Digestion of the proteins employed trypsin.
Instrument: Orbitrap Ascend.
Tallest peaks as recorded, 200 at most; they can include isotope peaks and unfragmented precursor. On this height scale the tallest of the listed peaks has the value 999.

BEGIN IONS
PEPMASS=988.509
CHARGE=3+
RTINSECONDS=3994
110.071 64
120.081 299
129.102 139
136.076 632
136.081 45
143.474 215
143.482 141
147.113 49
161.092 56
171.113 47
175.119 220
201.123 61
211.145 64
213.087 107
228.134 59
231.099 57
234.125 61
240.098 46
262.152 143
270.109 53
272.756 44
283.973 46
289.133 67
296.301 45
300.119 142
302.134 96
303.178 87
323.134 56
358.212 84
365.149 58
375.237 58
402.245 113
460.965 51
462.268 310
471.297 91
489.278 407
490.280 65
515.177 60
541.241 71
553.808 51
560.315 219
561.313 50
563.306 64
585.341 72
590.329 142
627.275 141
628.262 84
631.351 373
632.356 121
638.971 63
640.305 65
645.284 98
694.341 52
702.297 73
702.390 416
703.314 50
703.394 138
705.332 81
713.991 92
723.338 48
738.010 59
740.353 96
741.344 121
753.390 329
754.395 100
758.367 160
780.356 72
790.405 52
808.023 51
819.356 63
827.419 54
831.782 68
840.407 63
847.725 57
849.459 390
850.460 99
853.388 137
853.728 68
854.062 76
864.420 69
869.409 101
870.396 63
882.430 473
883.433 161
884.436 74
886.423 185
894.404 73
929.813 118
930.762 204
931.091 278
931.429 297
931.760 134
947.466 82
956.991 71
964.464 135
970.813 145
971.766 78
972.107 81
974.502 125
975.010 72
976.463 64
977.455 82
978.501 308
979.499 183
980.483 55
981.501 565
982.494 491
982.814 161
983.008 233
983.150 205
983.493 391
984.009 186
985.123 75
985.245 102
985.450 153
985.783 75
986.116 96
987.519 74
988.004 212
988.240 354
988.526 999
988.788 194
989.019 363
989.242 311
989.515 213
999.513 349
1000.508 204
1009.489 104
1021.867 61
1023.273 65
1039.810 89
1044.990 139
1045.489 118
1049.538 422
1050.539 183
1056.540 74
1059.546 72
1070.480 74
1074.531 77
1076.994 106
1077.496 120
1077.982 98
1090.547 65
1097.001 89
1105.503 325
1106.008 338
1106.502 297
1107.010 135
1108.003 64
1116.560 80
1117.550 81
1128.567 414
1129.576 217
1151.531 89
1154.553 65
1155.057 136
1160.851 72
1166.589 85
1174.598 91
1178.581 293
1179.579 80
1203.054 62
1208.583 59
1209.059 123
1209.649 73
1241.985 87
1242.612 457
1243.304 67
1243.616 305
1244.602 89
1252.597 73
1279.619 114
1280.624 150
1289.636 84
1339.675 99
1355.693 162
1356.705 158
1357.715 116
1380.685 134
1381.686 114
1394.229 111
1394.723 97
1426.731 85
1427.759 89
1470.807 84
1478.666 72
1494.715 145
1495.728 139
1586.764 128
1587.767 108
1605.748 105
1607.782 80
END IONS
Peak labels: [(175.119, "y1+"), (303.178, "y2+"), (402.245, "y3+"), (489.278, "y4+"), (560.315, "y5+"), (631.351, "y6+"), (702.390, "y7+"), (849.459, "y8+"), (978.501, "y9+"), (1049.538, "y10+"), (1178.581, "y11+"), (1279.619, "y12+"), (1380.685, "y13+"), (1494.715, "y14+"), (983.008, "y18++"), (645.284, "b6+"), (758.367, "b7+"), (886.423, "b8+"), (999.513, "b9+"), (1209.649, "b11+"), (974.502, "y18-NH3++"), (515.177, "b5-NH3+"), (627.275, "b6-H2O+"), (628.262, "b6-NH3+"), (740.353, "b7-H2O+"), (741.344, "b7-NH3+"), (981.501, "b9-H2O+"), (211.145, "internal LP"), (213.087, "internal TE-H2O"), (228.134, "internal NL"), (231.099, "internal TE"), (302.134, "internal TEA"), (358.212, "internal PLF"), (471.297, "internal LPLF"), (585.341, "internal PLFIN"), (120.081, "immonium F"), (490.280, "y4+ M+1"), (632.356, "y6+ M+1"), (703.394, "y7+ M+1"), (850.460, "y8+ M+1"), (975.010, "y18-NH3++ M+1"), (979.499, "y9+ M+1"), (1000.508, "b9+ M+1"), (1050.539, "y10+ M+1"), (1179.579, "y11+ M+1"), (1280.624, "y12+ M+1"), (1381.686, "y13+ M+1"), (1495.728, "y14+ M+1")]
Sequence: ENSSNLIQLPLFINTTEAEFAAASVQR [confident, 99%]
PTMs: none | Monoisotopic mass: 2962.5036 Da | Share of listed intensity explained: 31% | Backbone bonds with an ion: 19 of 26 | Residues the ladder does not order: E1-L6, P10-L11, F12-I13